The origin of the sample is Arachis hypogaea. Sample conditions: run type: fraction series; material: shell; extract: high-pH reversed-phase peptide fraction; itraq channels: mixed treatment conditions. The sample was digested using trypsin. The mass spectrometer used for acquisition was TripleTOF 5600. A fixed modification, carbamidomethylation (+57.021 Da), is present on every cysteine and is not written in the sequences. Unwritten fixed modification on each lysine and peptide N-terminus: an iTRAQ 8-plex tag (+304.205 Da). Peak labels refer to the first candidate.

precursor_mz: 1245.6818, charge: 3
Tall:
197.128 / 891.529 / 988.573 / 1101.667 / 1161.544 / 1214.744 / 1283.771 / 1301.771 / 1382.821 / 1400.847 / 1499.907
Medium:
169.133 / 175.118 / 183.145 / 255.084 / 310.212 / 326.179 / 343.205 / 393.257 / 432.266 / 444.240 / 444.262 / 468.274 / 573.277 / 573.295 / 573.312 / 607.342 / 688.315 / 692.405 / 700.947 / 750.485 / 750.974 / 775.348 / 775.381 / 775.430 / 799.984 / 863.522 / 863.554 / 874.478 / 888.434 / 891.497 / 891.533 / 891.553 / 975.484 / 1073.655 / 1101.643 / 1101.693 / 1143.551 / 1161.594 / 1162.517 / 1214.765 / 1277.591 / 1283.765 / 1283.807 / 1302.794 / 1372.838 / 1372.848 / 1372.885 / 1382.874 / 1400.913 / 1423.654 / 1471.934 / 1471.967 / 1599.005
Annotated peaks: 175.12: y1 | 343.21: y3 | 444.26: y4 | 573.30: y5 | 688.32: y6 | 775.35: y7 | 888.43: y8 | 975.48: y9 | 1161.54: y10 | 1423.65: y12 | 468.27: b1 | 891.53: b5 | 988.57: b6 | 1101.67: b7 | 1214.77: b8 | 1301.77: b9 | 1400.85: b10 | 1499.91: b11 | 1599.01: b12 | 799.98: b12(2+) | 326.18: y3-NH3 | 1143.55: y10-H2O | 607.34: b2-NH3 | 775.43: b4-NH3 | 1283.77: b9-H2O | 1382.82: b10-H2O | 692.41: b10-NH3(2+) | 1372.85: a10 | 169.13: internal-VP-CO | 197.13: internal-VP | 310.21: internal-VPI
Leading candidate: YRPAVPILSVVVPVLTTDSFDWSISDETPAR 99%
Mods: only the fixed ones | Chemical formula: C164[13C]7H268N41[15N]O51 | Monoisotopic mass: 3733.9874 Da | Matched intensity: 66% | Backbone bonds with an ion: 19 of 30 | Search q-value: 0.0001 | Residues whose order the peaks leave open: R2-V5, P13-S19, F20-D21, P29-A30